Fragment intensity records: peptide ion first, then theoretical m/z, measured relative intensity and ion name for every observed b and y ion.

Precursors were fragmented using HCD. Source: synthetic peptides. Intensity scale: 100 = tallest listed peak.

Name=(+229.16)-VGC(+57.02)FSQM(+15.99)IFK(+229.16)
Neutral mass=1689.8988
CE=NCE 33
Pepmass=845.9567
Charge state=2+
| Product m/z | Rel. Int. | Annotation |
| :--- | :--- | :--- |
| 329.239 | 100 | b1 |
| 376.276 | 96 | y1 |
| 386.260 | 29 | b2 |
| 523.344 | 89 | y2 |
| 546.291 | 40 | b3 |
| 636.428 | 33 | y3 |
| 693.359 | 25 | b4 |
| 780.391 | 26 | b5 |
| 783.464 | 7 | y4 |
| 908.450 | 36 | b6 |
| 911.522 | 3 | y5 |
| 998.554 | 5 | y6 |
| 1055.485 | 8 | b7 |
| 1145.623 | 3 | y7 |
| 1168.569 | 5 | b8 |
| 1315.638 | 5 | b9 |
| 1362.675 | 8 | y9 |
$$$$

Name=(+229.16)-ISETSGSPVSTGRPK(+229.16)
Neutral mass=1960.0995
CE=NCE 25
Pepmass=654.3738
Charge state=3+
| Product m/z | Rel. Int. | Annotation |
| :--- | :--- | :--- |
| 237.168 | 2 | y2^2 |
| 343.254 | 41 | b1 |
| 343.729 | 3 | y4^2 |
| 376.276 | 10 | y1 |
| 430.286 | 7 | b2 |
| 437.769 | 5 | y6^2 |
| 473.328 | 39 | y2 |
| 535.830 | 18 | y8^2 |
| 559.329 | 20 | b3 |
| 579.346 | 4 | y9^2 |
| 607.856 | 8 | y10^2 |
| 651.372 | 13 | y11^2 |
| 660.377 | 6 | b4 |
| 701.896 | 41 | y12^2 |
| 744.896 | 31 | b13^2 |
| 747.409 | 7 | b5 |
| 766.418 | 12 | y13^2 |
| 793.423 | 4 | b14^2 |
| 804.430 | 6 | b6 |
| 809.934 | 100 | y14^2 |
| 874.531 | 6 | y6 |
| 891.462 | 26 | b7 |
| 1070.652 | 7 | y8 |
| 1087.583 | 10 | b9 |
| 1174.615 | 3 | b10 |
$$$$

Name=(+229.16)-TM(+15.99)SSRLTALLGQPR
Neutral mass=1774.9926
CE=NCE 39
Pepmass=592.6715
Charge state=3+
| Product m/z | Rel. Int. | Annotation |
| :--- | :--- | :--- |
| 175.119 | 70 | y1 |
| 272.172 | 54 | y2 |
| 331.218 | 22 | b1 |
| 342.214 | 4 | y6^2 |
| 400.230 | 11 | y3 |
| 404.713 | 15 | b5^2 |
| 457.252 | 89 | y4 |
| 478.253 | 9 | b2 |
| 511.779 | 2 | b7^2 |
| 547.297 | 13 | b8^2 |
| 562.849 | 24 | y10^2 |
| 570.336 | 100 | y5 |
| 603.839 | 26 | b9^2 |
| 606.365 | 50 | y11^2 |
| 649.881 | 26 | y12^2 |
| 660.381 | 9 | b10^2 |
| 683.420 | 52 | y6 |
| 688.892 | 13 | b11^2 |
| 752.921 | 11 | b12^2 |
| 754.457 | 48 | y7 |
| 801.448 | 4 | b13^2 |
| 855.505 | 43 | y8 |
| 968.589 | 35 | y9 |
$$$$

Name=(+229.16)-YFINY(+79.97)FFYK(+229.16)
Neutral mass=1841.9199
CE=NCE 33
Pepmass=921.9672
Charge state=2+
| Product m/z | Rel. Int. | Annotation |
| :--- | :--- | :--- |
| 376.276 | 100 | y1 |
| 393.234 | 85 | b1 |
| 539.339 | 42 | y2 |
| 540.302 | 62 | b2 |
| 653.386 | 37 | b3 |
| 686.407 | 22 | y3 |
| 767.429 | 17 | b4 |
| 833.476 | 31 | y4 |
| 1010.459 | 18 | b5 |
| 1076.505 | 13 | y5 |
| 1157.527 | 20 | b6 |
| 1190.548 | 34 | y6 |
| 1303.633 | 24 | y7 |
| 1304.595 | 23 | b7 |
| 1450.701 | 17 | y8 |
| 1467.659 | 14 | b8 |
$$$$

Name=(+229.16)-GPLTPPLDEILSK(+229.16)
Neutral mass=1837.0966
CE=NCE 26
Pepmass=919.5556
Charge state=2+
| Product m/z | Rel. Int. | Annotation |
| :--- | :--- | :--- |
| 287.192 | 14 | b1 |
| 376.276 | 14 | y1 |
| 463.308 | 14 | y2 |
| 497.328 | 14 | b3 |
| 576.392 | 7 | y3 |
| 598.376 | 100 | b4 |
| 620.871 | 14 | y9^2 |
| 776.463 | 7 | y12^2 |
| 818.518 | 21 | y5 |
| 1020.593 | 14 | b8 |
| 1240.735 | 79 | y9 |
| 1341.783 | 7 | y10 |
$$$$

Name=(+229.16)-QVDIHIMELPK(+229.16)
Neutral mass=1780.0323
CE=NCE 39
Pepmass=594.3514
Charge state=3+
| Product m/z | Rel. Int. | Annotation |
| :--- | :--- | :--- |
| 237.168 | 4 | y2^2 |
| 358.229 | 7 | b1 |
| 376.276 | 19 | y1 |
| 411.737 | 93 | b5^2 |
| 457.297 | 4 | b2 |
| 468.279 | 20 | b6^2 |
| 473.328 | 100 | y2 |
| 533.799 | 5 | b7^2 |
| 572.324 | 66 | b3 |
| 586.413 | 11 | y3 |
| 598.321 | 7 | b8^2 |
| 685.408 | 53 | b4 |
| 715.455 | 8 | y4 |
| 822.467 | 7 | b5 |
| 846.496 | 13 | y5 |
| 959.580 | 4 | y6 |
$$$$

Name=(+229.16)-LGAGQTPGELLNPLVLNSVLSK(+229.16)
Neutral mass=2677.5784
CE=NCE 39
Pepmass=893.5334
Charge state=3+
| Product m/z | Rel. Int. | Annotation |
| :--- | :--- | :--- |
| 343.254 | 6 | b1 |
| 376.276 | 45 | y1 |
| 463.308 | 61 | y2 |
| 471.313 | 11 | b3 |
| 528.334 | 8 | b4 |
| 576.392 | 62 | y3 |
| 656.393 | 39 | b5 |
| 675.460 | 21 | y4 |
| 757.441 | 100 | b6 |
| 762.492 | 30 | y5 |
| 763.479 | 6 | y12^2 |
| 876.535 | 39 | y6 |
| 989.619 | 31 | y7 |
| 1040.557 | 49 | b9 |
| 1088.688 | 15 | y8 |
| 1153.641 | 28 | b10 |
| 1266.725 | 20 | b11 |
| 1298.824 | 10 | y10 |
| 1380.768 | 41 | b12 |
$$$$